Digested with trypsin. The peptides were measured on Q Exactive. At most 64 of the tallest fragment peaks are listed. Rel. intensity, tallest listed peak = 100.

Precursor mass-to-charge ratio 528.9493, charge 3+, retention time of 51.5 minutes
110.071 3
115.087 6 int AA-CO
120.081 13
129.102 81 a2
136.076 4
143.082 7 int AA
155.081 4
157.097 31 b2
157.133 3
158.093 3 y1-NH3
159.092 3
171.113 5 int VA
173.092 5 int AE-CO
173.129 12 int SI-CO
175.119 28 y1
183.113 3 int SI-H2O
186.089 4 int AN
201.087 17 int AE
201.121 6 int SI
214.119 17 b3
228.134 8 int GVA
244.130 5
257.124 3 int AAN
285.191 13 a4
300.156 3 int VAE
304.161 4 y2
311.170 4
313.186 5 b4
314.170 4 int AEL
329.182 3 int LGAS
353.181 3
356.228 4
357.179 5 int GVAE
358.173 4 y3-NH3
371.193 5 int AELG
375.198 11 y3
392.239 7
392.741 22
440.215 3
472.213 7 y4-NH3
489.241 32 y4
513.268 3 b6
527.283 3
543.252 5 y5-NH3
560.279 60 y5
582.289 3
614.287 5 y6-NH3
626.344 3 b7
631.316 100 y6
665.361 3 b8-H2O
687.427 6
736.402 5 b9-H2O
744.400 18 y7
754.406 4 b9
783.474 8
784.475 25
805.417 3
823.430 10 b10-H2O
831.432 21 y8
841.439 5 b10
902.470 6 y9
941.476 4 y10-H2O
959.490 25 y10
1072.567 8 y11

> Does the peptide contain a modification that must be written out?
No modification to report.

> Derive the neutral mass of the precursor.
With 1.00728 as the proton mass, (m/z − 1.00728) × 3 = 1583.826 Da.

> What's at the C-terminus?
Arginine [R].

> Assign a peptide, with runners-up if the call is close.
GVGVAELGASIAANAER
Chance of being right: 0.99
Other contenders: none

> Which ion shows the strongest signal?
The peak at m/z 631.316 comes from y6, that is, the last 6 residues (AANAER), charge 1+.